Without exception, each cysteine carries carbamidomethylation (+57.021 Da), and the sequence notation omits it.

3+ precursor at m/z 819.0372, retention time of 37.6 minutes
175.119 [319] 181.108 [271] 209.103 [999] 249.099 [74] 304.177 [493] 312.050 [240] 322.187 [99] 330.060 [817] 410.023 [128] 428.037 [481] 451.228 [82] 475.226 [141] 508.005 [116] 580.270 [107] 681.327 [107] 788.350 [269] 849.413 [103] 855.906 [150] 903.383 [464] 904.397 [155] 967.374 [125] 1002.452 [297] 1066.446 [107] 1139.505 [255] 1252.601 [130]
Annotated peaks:
175.119 → y_1
475.226 → y_4
967.374 → y_8
1066.446 → y_9
209.103 → b_2
322.187 → b_3
451.228 → b_4
580.270 → b_5
681.327 → b_6
849.413 → b_8
1252.601 → b_11
788.350 → y_7-64
903.383 → y_8-64
1002.452 → y_9-64
1139.505 → y_10-64
304.177 → b_3-18
181.108 → a_2
Peptide candidates: {"HALEETPAFQQHVDTM[+15.9949]EQGDR": "99%"}
Modified residues: oxidation on M16
Elemental formula: C102H155N31O38S
Calculated monoisotopic mass: 2454.0870 Da
Share of listed intensity explained: 67%
Measured neutral mass: 2454.090 Da
Residues whose order the peaks leave open: H1-A2, P7-A8, F9-Q11, D14-E17, Q18-D20

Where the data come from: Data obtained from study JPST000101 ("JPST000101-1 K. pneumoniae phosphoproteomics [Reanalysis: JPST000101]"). Species: Klebsiella pneumoniae. Phosphoproteomics of bacteria using a phosphopeptide enrichment protocol designed to identify over 1000 phosphopeptides from a single bacterial sample, used to define serine/threonine phosphorylation motifs. Sample details: extract: phosphopeptide enrichment. Digestion was done with trypsin. Which instrument? TripleTOF 5600.